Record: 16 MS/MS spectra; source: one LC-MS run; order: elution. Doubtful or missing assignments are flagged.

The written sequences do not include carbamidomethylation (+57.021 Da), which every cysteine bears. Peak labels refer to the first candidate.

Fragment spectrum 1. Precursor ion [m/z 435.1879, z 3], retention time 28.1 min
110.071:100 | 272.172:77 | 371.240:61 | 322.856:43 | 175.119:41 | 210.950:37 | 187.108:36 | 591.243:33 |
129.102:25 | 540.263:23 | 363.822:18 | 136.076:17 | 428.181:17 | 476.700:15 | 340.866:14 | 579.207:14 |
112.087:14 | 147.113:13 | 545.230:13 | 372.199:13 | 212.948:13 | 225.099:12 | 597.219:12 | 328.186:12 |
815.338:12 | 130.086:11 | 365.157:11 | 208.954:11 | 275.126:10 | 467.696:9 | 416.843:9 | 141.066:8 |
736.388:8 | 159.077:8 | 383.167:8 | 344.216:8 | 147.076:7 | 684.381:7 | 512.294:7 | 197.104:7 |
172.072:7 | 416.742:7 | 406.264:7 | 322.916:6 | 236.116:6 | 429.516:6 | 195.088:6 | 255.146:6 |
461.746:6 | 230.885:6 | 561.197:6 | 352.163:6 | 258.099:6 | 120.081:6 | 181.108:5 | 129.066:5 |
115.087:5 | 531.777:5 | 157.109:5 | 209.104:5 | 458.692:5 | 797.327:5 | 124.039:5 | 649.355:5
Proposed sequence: unidentified

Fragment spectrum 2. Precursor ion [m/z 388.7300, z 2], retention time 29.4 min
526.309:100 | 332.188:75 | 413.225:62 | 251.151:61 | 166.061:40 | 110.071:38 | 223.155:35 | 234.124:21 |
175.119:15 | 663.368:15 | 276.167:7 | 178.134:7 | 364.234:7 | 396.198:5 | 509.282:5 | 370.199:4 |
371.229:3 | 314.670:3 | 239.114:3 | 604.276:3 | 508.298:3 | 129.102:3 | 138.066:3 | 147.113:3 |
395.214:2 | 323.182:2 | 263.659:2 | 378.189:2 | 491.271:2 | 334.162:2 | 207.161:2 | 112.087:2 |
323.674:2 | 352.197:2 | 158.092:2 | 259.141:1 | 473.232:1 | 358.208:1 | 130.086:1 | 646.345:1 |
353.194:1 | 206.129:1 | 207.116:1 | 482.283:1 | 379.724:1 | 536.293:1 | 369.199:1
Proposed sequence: unidentified

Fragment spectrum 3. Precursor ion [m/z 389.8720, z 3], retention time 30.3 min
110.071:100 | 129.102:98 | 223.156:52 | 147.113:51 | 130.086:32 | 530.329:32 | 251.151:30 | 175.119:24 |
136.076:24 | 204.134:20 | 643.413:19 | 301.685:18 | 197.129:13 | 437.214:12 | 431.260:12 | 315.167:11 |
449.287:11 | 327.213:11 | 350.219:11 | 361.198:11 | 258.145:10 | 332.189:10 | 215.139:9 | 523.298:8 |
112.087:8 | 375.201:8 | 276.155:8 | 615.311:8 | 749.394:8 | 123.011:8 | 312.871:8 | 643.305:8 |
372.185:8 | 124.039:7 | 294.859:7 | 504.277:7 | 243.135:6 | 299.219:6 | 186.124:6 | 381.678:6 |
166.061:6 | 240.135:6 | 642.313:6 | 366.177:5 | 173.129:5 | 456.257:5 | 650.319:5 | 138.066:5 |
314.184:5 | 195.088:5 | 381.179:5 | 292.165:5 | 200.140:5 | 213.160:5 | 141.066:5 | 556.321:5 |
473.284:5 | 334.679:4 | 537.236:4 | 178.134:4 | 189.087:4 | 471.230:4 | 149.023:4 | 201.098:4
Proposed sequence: no peptide assigned

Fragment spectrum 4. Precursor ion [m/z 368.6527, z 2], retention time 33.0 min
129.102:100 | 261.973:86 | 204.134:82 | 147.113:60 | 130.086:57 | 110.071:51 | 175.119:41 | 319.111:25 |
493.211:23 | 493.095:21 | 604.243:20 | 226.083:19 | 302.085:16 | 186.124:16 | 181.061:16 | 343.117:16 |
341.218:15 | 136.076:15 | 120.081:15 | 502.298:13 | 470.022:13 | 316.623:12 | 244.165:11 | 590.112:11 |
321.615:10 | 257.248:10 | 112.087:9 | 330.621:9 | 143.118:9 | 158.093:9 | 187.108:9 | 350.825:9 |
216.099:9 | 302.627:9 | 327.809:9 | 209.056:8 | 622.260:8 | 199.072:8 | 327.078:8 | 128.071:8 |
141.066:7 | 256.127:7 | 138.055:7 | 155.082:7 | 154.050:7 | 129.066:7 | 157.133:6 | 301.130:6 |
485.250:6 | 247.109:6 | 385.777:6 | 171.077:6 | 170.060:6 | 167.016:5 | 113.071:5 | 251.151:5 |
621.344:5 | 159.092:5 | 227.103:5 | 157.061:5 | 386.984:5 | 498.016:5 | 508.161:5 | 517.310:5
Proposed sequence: no peptide assigned

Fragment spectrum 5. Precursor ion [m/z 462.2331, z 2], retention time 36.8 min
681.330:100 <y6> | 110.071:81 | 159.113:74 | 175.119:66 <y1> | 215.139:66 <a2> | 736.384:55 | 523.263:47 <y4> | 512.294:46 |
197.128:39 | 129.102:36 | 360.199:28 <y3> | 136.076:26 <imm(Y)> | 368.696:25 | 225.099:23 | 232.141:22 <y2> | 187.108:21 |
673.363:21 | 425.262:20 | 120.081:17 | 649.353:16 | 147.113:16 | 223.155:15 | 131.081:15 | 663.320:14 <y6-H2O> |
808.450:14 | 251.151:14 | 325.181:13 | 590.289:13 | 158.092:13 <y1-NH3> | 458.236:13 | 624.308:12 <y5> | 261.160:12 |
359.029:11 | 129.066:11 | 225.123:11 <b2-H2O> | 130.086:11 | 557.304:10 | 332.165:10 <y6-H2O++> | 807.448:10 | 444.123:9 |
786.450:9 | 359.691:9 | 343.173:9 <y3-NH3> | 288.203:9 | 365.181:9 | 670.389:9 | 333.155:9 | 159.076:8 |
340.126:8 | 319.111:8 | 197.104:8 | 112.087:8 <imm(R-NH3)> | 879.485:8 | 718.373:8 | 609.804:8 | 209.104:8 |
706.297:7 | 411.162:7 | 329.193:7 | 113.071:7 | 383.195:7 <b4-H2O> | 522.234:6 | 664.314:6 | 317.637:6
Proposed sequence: EIGTYQGR
Posterior probability: 98%

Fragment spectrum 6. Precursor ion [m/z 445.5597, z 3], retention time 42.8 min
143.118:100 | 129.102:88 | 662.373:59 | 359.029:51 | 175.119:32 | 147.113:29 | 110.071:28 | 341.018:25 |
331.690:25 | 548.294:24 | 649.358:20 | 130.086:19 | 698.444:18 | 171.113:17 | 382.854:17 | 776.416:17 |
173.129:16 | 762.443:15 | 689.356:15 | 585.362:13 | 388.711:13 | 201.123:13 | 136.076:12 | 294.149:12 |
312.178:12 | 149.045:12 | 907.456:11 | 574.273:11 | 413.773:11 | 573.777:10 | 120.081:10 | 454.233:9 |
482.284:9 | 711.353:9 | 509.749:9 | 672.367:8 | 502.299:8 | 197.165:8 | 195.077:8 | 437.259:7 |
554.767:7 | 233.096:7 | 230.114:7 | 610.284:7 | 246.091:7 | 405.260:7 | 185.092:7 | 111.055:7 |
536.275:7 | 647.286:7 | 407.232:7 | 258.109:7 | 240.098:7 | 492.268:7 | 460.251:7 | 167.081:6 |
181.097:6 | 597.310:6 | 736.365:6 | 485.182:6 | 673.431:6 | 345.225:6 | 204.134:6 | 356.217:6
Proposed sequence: none found

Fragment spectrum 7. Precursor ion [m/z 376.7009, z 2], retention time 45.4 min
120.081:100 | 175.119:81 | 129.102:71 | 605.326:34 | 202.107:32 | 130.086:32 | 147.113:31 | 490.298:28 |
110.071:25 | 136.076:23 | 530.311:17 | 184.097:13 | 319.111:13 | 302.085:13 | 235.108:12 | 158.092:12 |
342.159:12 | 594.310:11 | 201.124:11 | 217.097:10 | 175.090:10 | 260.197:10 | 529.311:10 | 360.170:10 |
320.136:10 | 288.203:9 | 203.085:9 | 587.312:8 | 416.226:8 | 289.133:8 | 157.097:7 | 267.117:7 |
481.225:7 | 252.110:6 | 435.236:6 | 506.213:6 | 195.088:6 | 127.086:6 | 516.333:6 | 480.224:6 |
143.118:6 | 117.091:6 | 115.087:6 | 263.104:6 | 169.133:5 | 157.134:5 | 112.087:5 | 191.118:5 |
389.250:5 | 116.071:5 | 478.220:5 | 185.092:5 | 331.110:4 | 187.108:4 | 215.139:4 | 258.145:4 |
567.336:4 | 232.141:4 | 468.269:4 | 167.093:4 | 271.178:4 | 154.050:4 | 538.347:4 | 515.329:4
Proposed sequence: no confident match

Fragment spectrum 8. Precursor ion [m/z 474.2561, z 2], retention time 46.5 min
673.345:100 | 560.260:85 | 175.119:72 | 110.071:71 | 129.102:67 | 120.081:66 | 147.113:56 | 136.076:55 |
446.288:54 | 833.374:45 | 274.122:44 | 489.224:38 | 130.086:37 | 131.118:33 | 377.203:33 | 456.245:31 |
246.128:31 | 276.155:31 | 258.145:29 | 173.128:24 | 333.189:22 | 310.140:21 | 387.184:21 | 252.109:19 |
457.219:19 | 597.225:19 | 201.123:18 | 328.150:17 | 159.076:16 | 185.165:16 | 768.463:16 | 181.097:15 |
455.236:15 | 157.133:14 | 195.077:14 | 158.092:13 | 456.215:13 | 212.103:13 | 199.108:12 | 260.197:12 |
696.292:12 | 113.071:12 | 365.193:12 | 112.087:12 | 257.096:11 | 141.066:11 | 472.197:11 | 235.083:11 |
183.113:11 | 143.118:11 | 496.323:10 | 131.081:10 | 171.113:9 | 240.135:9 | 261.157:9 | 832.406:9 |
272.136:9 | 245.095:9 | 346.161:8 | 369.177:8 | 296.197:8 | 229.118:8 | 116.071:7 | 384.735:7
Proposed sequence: no confident match

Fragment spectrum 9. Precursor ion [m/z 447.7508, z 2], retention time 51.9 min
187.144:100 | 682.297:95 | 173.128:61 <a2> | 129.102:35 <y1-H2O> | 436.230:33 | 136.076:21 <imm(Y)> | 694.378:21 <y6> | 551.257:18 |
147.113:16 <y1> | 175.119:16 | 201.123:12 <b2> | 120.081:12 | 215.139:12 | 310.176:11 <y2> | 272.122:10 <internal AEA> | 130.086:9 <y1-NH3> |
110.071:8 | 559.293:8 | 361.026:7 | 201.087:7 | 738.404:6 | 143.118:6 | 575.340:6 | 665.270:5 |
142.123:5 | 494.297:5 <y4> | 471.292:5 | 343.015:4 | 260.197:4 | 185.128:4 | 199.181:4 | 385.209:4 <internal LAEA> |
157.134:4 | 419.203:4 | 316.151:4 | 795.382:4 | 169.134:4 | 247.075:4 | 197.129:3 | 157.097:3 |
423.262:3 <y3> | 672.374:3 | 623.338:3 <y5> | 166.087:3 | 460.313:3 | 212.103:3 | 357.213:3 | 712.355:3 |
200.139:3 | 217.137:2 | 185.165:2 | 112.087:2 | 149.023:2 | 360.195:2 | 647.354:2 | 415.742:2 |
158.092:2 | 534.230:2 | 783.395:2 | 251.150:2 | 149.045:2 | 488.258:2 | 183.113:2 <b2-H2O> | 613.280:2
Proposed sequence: SLAEALYK
Posterior probability: 95%

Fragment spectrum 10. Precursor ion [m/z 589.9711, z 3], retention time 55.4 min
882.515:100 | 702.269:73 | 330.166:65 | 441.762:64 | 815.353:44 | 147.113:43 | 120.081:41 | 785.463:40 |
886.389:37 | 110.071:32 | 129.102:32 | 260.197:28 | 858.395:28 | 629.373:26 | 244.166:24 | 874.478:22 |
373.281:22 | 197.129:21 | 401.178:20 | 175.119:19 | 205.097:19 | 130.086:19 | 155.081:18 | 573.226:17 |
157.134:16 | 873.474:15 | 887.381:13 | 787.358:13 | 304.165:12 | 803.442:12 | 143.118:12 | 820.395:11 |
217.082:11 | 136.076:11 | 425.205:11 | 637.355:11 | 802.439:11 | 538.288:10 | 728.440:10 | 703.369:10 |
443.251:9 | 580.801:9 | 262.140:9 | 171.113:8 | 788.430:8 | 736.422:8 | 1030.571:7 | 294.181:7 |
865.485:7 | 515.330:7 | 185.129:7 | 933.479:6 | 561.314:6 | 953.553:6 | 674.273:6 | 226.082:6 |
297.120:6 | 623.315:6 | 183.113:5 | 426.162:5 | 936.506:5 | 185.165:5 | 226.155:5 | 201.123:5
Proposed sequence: unknown

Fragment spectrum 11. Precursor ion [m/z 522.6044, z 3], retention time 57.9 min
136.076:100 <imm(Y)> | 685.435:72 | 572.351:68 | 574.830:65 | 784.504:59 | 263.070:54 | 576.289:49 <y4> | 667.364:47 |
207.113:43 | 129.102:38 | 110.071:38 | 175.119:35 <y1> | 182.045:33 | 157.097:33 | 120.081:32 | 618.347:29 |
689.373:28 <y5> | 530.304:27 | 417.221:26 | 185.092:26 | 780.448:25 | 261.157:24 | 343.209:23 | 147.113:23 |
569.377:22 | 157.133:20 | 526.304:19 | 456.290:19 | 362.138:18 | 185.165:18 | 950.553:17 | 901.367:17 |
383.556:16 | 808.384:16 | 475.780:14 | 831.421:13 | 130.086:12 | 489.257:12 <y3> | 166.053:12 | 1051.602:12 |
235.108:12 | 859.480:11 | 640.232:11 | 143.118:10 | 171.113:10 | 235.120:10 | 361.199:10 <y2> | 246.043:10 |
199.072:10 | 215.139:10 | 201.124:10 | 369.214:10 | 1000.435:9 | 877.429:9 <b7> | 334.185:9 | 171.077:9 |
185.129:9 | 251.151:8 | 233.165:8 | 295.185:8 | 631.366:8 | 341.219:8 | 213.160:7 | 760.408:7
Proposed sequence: VKLEDYELSQWR
Posterior probability: 90%

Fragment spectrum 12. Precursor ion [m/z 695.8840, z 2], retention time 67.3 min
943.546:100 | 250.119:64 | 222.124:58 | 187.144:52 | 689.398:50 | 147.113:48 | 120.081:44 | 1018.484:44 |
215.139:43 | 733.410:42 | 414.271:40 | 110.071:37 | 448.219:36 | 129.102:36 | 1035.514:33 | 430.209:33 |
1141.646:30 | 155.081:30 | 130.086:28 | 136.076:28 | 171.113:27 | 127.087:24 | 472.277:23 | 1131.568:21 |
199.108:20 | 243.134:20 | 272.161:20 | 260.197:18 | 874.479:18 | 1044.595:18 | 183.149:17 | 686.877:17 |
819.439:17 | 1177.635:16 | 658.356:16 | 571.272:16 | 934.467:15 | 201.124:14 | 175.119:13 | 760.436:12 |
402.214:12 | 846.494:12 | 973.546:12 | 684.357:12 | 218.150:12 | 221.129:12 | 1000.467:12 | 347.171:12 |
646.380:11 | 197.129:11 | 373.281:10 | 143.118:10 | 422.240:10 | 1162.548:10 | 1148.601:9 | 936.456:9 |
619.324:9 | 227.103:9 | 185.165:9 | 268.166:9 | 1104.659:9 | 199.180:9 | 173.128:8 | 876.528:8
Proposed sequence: no confident match
Several fragments fit a peptide of similar m/z: TLGFVNAPGLFQK/2 at m/z 696.39, with y1 147.113, b2 215.139, b3 272.161, y3 422.240, y6 689.398, y7 760.436, y8 874.479, y9 973.546, y11 1177.635

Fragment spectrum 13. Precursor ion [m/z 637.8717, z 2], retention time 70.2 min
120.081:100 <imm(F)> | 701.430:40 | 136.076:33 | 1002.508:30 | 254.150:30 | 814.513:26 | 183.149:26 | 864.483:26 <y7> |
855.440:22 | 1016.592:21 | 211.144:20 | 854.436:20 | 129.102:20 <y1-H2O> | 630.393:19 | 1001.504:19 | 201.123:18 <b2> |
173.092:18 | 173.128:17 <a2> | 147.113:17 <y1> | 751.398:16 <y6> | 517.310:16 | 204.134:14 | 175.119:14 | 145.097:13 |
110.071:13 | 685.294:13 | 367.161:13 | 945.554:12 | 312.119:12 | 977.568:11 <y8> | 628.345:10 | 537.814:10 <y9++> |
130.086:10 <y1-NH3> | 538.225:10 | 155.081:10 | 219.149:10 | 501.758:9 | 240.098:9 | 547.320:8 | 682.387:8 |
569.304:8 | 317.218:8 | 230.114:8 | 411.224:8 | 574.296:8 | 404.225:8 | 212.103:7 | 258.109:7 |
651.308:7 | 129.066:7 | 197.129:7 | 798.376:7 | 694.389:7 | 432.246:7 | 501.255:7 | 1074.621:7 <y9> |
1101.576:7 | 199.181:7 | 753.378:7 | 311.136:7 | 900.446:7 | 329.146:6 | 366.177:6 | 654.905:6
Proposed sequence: ISPLIDFTQLK
Posterior probability: 90%

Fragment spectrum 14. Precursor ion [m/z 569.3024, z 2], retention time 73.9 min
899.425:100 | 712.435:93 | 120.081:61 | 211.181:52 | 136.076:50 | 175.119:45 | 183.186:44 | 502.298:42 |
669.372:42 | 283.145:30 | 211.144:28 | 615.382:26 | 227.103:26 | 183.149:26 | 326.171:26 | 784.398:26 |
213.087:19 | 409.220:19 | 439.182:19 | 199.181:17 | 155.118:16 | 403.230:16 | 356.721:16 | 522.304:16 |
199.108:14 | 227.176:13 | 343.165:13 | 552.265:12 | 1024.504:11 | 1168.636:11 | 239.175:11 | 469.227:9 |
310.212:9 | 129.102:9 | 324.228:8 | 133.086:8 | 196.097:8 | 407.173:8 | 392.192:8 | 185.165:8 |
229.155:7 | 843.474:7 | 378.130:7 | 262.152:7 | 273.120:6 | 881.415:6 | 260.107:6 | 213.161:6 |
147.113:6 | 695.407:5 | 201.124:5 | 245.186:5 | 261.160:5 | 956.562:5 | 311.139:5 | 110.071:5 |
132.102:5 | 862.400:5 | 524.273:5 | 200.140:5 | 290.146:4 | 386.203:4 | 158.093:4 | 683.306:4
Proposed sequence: unknown
Several fragments fit a peptide of similar m/z: YFPEPDLMPLVIDR/3 at m/z 568.96, with y1 175.119, y2 290.146, b2 311.139, y3 403.230, y4 502.298, y5 615.382, y6 712.435, y7 843.474, b7 862.400, y8 956.562, y10 1168.636

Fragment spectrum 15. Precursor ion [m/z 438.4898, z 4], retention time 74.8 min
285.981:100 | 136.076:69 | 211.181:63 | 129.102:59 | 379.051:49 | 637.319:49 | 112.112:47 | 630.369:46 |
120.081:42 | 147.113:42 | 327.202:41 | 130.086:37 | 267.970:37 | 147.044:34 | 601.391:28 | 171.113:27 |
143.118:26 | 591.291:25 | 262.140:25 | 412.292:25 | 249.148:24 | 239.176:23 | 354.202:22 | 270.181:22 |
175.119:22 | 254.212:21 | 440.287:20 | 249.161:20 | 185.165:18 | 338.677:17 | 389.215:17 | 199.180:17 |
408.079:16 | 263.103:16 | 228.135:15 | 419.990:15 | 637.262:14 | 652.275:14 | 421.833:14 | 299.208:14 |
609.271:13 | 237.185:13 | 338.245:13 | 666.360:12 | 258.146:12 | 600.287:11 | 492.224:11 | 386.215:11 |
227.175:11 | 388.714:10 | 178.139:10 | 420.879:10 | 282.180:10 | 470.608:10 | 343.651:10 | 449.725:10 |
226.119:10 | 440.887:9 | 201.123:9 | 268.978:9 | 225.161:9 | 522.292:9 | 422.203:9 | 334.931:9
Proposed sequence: no peptide assigned

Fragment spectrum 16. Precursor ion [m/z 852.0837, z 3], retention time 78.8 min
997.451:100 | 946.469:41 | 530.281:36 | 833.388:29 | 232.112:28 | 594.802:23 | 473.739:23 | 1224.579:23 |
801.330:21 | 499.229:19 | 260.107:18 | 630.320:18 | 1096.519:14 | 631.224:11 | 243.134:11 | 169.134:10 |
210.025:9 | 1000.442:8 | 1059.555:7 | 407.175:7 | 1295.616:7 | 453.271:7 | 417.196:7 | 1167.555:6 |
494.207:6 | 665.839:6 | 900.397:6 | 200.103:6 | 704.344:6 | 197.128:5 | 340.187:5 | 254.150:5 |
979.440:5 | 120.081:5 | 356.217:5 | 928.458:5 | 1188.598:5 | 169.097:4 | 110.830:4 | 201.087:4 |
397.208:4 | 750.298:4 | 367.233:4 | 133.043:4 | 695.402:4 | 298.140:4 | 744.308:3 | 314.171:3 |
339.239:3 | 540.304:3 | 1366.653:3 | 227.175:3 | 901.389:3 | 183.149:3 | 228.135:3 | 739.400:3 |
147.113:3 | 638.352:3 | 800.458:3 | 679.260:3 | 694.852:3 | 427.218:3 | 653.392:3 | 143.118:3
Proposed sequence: no peptide assigned

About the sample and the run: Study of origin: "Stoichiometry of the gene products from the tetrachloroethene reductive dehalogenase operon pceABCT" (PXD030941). The sample was obtained from Dehalobacter restrictus. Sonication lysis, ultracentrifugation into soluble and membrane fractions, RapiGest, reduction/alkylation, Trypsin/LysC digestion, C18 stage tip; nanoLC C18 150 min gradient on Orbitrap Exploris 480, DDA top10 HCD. Proteolytic enzyme: trypsin. Setup: Orbitrap Exploris 480, HCD.